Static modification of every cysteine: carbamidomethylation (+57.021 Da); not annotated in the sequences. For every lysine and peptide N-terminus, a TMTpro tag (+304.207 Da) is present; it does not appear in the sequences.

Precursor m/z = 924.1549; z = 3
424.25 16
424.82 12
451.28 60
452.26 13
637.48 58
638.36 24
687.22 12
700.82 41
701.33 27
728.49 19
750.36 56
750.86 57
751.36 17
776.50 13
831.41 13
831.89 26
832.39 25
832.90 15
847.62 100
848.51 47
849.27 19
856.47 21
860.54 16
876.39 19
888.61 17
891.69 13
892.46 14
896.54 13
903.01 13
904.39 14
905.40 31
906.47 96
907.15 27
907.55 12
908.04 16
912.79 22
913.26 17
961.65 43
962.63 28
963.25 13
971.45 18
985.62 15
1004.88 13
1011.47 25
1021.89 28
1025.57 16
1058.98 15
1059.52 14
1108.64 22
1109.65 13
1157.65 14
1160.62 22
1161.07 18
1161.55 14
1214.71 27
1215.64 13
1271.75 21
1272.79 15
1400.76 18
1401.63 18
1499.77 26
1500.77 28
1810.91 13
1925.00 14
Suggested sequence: YFIQEGDGWVYFNPLWK
Certainty: 99%
Alternatives: none
Mods: only the fixed ones; Intensity explained: 57%; Cleavages seen: 13 of 16; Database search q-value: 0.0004; Order not fixed by the main ion series: Y1-I3, G6-D7
Peaks accounted for:
424.25 16 y4²⁺
424.82 12 unknown
451.28 60 y1
452.26 13 y1+i
637.48 58 y2
638.36 24 y2+i
687.22 12 unknown
700.82 41 b9²⁺
701.33 27 unknown
728.49 19 b3
750.36 56 unknown
750.86 57 b10²⁺
751.36 17 unknown
776.50 13 unknown
831.41 13 unknown
831.89 26 b11²⁺
832.39 25 unknown
832.90 15 unknown
847.62 100 y4
848.51 47 y4+i
849.27 19 unknown
856.47 21 b4
860.54 16 unknown
876.39 19 unknown
888.61 17 unknown
891.69 13 unknown
892.46 14 unknown
896.54 13 b12-H2O²⁺
903.01 13 unknown
904.39 14 unknown
905.40 31 b12²⁺
906.47 96 unknown
907.15 27 unknown
907.55 12 unknown
908.04 16 unknown
912.79 22 unknown
913.26 17 unknown
961.65 43 y5
962.63 28 unknown
963.25 13 unknown
971.45 18 unknown
985.62 15 b5
1004.88 13 unknown
1011.47 25 b14²⁺
1021.89 28 y14²⁺
1025.57 16 b6-NH3
1058.98 15 unknown
1059.52 14 unknown
1108.64 22 y6
1109.65 13 y6+i
1157.65 14 b7
1160.62 22 b16²⁺
1161.07 18 unknown
1161.55 14 unknown
1214.71 27 b8
1215.64 13 b8+i
1271.75 21 y7
1272.79 15 y7+i
1400.76 18 b9
1401.63 18 b9+i
1499.77 26 b10
1500.77 28 b10+i
1810.91 13 unknown
1925.00 14 unknown

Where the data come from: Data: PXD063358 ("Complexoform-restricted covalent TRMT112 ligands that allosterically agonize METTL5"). Species: Homo sapiens. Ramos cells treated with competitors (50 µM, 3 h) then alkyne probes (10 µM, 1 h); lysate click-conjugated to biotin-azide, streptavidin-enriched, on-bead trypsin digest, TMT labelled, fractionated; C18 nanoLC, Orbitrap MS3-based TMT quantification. Recorded for this sample: strain: Ramos; material: cells; extract: streptavidin enrichment of probe-labelled proteins (protein-directed ABPP); method: TMT multiplex, MS3, Orbitrap; multiplexed conditions: DMSO or competitors FWG-1A, FWG-1B, FWG-2A, FWG-2B (50 µM, 3 h) followed by alkyne probes FWG-3A, FWG-3B, FWG-4A, FWG-4B (10 µM, 1 h); fraction: 01. Proteolytic enzyme: trypsin. Fragmentation technique: CID. Low-resolution MS/MS; allow 0.5 m/z on fragment masses.